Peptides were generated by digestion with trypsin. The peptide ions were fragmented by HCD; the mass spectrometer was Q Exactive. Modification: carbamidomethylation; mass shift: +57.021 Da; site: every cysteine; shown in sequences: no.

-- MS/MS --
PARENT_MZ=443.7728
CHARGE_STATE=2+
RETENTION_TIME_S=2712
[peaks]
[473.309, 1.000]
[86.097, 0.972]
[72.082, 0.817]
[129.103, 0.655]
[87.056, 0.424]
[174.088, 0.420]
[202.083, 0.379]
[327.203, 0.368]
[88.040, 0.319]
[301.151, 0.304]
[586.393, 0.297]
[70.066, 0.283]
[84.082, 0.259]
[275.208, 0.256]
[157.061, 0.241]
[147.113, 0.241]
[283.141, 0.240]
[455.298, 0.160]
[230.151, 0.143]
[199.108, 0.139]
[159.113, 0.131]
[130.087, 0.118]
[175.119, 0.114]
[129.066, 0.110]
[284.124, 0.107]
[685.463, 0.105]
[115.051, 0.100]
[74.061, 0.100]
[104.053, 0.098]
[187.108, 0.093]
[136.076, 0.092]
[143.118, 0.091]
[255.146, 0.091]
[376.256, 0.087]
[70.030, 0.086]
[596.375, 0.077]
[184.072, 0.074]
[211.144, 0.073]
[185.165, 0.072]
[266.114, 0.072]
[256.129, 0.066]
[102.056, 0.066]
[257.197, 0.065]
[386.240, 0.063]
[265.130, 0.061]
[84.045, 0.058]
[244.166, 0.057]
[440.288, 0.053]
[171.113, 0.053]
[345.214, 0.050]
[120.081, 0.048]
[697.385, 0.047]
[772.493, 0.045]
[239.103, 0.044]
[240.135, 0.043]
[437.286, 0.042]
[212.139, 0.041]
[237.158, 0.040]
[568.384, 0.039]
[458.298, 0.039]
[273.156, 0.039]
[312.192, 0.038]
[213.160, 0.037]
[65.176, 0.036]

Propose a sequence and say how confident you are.
NSVIPTKK - confident

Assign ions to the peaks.
y1 at 147.113 | y2 at 275.208 | y3 at 376.256 | y4 at 473.309 | y4^2 at 237.158 | y5 at 586.393 | y6 at 685.463 | y7 at 772.493 | b2 at 202.083 | b3 at 301.151 | y1-18 at 129.103 | y1-17 at 130.087 | y2-18 at 257.197 | y4-18 at 455.298 | y5-18 at 568.384 | b2-18 at 184.072 | b3-18 at 283.141 | b3-17 at 284.124 | a1 at 87.056 | a2 at 174.088 | a3 at 273.156 | internal-SV-28 at 159.113 | internal-PT-28 at 171.113 | internal-VI-28 at 185.165 | internal-SV at 187.108 | internal-PT at 199.108 | internal-IP at 211.144 | internal-TK-18 at 212.139 | internal-VI at 213.160 | internal-TK at 230.151 | internal-IPT at 312.192 | internal-PTK at 327.203 | internal-IPTK at 440.288 | imm. P at 70.066 | imm. V at 72.082 | imm. T at 74.061 | imm. K-17 at 84.082 | imm. L/I at 86.097

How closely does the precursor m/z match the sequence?
The expected m/z is 443.7715, making the error +3.0 ppm.

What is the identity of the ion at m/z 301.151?
That peak, m/z 301.151, is b3: the first 3 residues (NSV), charge 1+.

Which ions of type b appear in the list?
b2 and b3.